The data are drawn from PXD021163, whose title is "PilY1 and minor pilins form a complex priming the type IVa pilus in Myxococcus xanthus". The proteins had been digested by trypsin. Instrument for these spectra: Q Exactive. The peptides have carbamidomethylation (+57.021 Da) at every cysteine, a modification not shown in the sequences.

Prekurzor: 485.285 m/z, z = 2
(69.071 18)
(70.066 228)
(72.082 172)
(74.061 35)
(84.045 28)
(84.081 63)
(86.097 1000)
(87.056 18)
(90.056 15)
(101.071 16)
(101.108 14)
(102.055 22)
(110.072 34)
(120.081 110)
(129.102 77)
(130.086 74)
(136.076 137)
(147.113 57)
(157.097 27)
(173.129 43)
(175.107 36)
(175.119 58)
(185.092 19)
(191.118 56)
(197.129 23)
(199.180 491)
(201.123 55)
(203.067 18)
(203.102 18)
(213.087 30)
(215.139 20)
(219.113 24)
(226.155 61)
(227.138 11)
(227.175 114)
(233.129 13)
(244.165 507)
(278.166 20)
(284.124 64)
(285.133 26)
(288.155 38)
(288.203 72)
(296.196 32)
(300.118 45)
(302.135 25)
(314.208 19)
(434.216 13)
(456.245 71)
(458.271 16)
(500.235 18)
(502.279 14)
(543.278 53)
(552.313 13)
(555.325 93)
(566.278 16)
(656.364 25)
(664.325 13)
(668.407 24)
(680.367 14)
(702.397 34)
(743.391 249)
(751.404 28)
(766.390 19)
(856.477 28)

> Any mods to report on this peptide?
No, none.

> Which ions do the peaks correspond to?
m/z 86.10: imm L/I
m/z 244.17: y2
m/z 199.18: a2
m/z 743.39: y7
m/z 70.07: imm P
m/z 227.18: b2
m/z 129.10: y1-H2O
m/z 130.09: y1-NH3
m/z 456.25: y4
m/z 84.08: imm K-NH3
m/z 226.16: y2-H2O
m/z 147.11: y1
m/z 201.12: internal-IS
m/z 543.28: y5
m/z 300.12: internal-SPD
m/z 173.13: internal-IS-CO
m/z 288.16: internal-SLS
m/z 296.20: b3-H2O
m/z 213.09: internal-PD
m/z 856.48: y8
m/z 157.10: internal-SP-CO
m/z 656.36: y6
m/z 314.21: b3
m/z 185.09: internal-SP
m/z 101.11: imm K
m/z 227.14: y2-NH3

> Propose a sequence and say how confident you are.
1. IISLSPDPK 99%